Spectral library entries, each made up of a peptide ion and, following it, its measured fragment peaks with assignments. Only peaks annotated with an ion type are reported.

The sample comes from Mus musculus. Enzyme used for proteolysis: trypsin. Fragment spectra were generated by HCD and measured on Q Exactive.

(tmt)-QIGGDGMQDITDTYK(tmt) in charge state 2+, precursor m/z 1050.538
136.0756[2] [immonium Y]
230.1701[100] [cleaved tag]
330.2336[32] [a1]
358.2284[96] [b1]
376.2755[46] [y1]
443.3175[11] [a2]
471.3124[19] [b2]
528.3353[11] [b3]
539.3390[14] [y2]
585.3534[3] [b4]
622.3773[2] [y3-H2O]
640.3859[47] [y3]
700.3821[47] [b5]
755.4137[9] [y4]
757.4067[12] [b6]
856.4594[12] [y5]
888.4431[5] [b7]
969.5438[13] [y6]
1016.4993[2] [b8]
1042.0254[5] [parent-NH3++]
1131.5288[15] [b9]
1400.6816[9] [y10]
1460.6814[6] [b12]
1629.7523[3] [y13]
Reliability: near certain

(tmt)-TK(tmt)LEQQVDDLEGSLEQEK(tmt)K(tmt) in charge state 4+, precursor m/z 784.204
230.1702[87] [cleaved tag]
344.7414[13] [b2++]
367.2706[16] [y2++]
376.2757[41] [y1]
401.2838[13] [b3++]
465.8050[47] [b4++]
495.8208[22] [y4++]
529.8343[37] [b5++]
593.8634[100] [b6++]
643.3965[30] [b7++]
688.9100[27] [y8++]
749.4158[11] [b9-H2O++]
753.4276[10] [y9++]
779.7023[15] [parent-H2O++++]
779.9454[18] [parent-NH3++++]
780.1970[25] [parent-NH3++++ isotope]
809.9734[26] [y10++]
867.4855[9] [y11++]
930.6006[11] [b4]
974.5444[10] [y13++]
1058.6619[8] [b5]
Reliability: near certain

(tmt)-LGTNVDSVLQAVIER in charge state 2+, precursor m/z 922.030
158.0927[6] [y1-NH3]
175.1194[41] [y1]
230.1707[100] [cleaved tag]
242.1505[9] [internal LQ]
304.1622[5] [y2]
313.1875[5] [internal LQA]
315.2598[29] [a1]
343.2549[29] [b1]
400.2765[14] [b2]
417.2461[7] [y3]
473.3300[7] [a3]
501.3247[10] [b3]
615.3671[27] [b4]
686.4405[6] [a5]
714.4341[8] [b5]
828.4987[6] [y7]
829.4611[27] [b6]
898.4853[11] [b7-H2O]
913.5203[12] [parent-NH3++]
916.4957[14] [b7]
997.5508[5] [b8-H2O]
1014.5959[43] [y9]
1128.6478[10] [b9]
1129.6289[12] [y10]
1342.7329[5] [y12]
1500.8004[9] [y14]
1501.8101[11] [y14 isotope]
Reliability: near certain